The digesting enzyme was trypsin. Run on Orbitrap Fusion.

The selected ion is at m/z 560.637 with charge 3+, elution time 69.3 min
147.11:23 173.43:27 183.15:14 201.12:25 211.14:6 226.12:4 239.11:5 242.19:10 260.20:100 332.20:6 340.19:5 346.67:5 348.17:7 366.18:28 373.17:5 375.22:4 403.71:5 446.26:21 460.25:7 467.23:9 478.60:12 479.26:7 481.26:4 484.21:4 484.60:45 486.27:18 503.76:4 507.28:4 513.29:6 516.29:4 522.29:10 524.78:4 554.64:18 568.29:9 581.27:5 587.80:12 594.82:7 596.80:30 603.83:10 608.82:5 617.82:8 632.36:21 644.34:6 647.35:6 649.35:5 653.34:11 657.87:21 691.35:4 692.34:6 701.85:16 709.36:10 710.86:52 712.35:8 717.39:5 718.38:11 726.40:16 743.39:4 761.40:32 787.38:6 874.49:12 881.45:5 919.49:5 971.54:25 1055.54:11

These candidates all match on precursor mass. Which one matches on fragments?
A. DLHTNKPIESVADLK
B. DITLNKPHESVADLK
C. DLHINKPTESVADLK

Candidate A: DLHTNKPIESVADLK.

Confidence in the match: firm
Marked peaks: y1 = 147.11, int(PI-28) = 183.15, a2 = 201.12, int(PI) = 211.14, int(HT) = 239.11, y2-18 = 242.19, y2 = 260.20, int(PIE) = 340.19, b6-17^2+ = 346.67, b3-18 = 348.17, b3 = 366.18, int(SVAD) = 373.17, y3 = 375.22, b7^2+ = 403.71, y4 = 446.26, b8^2+ = 460.25, b4 = 467.23, int(HTNK) = 481.26, y13^3+ = 484.60, y9^2+ = 486.27, y14^3+ = 522.29, b9^2+ = 524.78, precursor-18^3+ = 554.64, b10^2+ = 568.29, b5 = 581.27, b11-18^2+ = 608.82, b11^2+ = 617.82, y6 = 632.36, b12-18^2+ = 644.34, y12-17^2+ = 649.35, b12^2+ = 653.34, y12^2+ = 657.87, b6-18 = 691.35, b13-18^2+ = 701.85, b6 = 709.36, b13^2+ = 710.86, y13-18^2+ = 717.39, y13^2+ = 726.40, y7-18 = 743.39, y7 = 761.40, y8 = 874.49, b8 = 919.49, y9 = 971.54